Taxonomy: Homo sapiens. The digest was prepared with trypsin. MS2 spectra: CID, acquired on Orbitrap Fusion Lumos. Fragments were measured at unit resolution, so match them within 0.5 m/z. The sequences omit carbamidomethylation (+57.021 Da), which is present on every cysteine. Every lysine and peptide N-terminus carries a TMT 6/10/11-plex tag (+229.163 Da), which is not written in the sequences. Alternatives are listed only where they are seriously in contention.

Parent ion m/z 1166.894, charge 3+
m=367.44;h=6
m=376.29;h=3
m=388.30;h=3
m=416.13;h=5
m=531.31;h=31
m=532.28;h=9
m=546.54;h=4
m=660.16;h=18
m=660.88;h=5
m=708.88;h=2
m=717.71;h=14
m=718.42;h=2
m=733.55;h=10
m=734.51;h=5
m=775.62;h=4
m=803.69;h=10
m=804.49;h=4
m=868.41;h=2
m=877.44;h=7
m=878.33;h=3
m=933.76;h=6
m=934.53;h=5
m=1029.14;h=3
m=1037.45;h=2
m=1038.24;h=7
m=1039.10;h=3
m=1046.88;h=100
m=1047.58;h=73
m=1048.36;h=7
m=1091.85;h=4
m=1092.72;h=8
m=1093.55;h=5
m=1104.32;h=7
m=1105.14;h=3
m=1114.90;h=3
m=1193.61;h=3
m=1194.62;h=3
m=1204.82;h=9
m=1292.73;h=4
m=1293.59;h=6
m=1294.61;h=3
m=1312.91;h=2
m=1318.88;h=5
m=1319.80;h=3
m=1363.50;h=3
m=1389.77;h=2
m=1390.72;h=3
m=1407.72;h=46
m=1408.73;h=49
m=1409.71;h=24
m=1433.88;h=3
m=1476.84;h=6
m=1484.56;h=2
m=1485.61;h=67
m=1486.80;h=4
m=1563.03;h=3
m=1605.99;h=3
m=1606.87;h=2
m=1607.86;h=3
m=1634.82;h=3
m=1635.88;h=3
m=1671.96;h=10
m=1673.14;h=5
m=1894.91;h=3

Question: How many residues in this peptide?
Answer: Residues: 26.

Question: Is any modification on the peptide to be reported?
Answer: No, none.

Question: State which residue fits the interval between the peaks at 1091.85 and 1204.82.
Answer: The spacing of 112.97 matches leucine or isoleucine (L/I), whose residue mass is 113.08.

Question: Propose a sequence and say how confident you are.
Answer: GEDPFTSETVDPEMEGDDNLGGEDKK
Confidence: almost certain

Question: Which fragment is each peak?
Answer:
m/z 367.44: y2(2+)
m/z 376.29: y1
m/z 531.31: b3
m/z 532.28: b3 iso1
m/z 546.54: y6(2+)
m/z 717.71: y9(2+)
m/z 733.55: y2
m/z 734.51: y2 iso1
m/z 803.69: y11(2+)
m/z 933.76: y13(2+)
m/z 1046.88: y15(2+)
m/z 1091.85: y6
m/z 1104.32: y16(2+)
m/z 1193.61: b9
m/z 1194.62: b9 iso1
m/z 1204.82: y7
m/z 1292.73: b10
m/z 1318.88: y8
m/z 1319.80: y8 iso1
m/z 1389.77: b11-H2O
m/z 1407.72: b11
m/z 1408.73: b11 iso1
m/z 1433.88: y9
m/z 1605.99: y11